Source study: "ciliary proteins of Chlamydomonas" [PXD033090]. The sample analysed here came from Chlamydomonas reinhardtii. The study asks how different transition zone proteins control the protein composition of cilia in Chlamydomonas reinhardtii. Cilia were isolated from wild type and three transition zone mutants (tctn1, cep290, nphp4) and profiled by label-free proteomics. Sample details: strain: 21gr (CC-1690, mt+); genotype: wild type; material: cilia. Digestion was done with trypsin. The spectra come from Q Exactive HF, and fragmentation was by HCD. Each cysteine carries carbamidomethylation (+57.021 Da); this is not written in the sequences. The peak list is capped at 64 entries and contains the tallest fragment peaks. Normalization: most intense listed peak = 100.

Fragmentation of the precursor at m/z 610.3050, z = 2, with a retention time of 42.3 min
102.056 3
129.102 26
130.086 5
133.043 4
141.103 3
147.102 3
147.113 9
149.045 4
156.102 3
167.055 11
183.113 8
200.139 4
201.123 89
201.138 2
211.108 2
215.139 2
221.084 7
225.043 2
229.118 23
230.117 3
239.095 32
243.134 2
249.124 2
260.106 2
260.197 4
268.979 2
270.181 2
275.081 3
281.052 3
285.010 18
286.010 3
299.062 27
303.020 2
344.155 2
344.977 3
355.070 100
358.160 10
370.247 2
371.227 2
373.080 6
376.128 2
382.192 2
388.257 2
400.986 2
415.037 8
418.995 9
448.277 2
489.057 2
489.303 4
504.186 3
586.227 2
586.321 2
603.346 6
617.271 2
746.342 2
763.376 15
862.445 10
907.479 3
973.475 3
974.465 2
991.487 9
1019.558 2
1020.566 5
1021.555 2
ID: DIEVCNTQIK (0.99)
Formula: C50H86N14O19S
Theoretical neutral mass: 1218.5914 Da
Error: +3.3 ppm
Explained intensity: 45%
Cleavages seen: 8 of 9
Protein match: Uncharacterized protein (CHLRE_04g217914v5, A0A2K3DTF4)
Location: 877-886
Measured neutral mass: 1218.595 Da
Order taken from the database: D1-I2
Assignments: 147.113 y(1); 260.197 y(2); 388.257 y(3); 489.303 y(4); 603.346 y(5); 763.376 y(6); 382.192 y(6)(2+); 862.445 y(7); 991.487 y(8); 229.118 b(2); 358.160 b(3); 129.102 y(1)-18; 130.086 y(1)-17; 370.247 y(3)-18; 371.227 y(3)-17; 586.321 y(5)-17; 973.475 y(8)-18; 974.465 y(8)-17; 211.108 b(2)-18; 201.123 a(2); 344.155 NTQ internal; 376.128 CNT internal; 504.186 CNTQ internal; 102.056 imm E; 133.043 imm C(cam)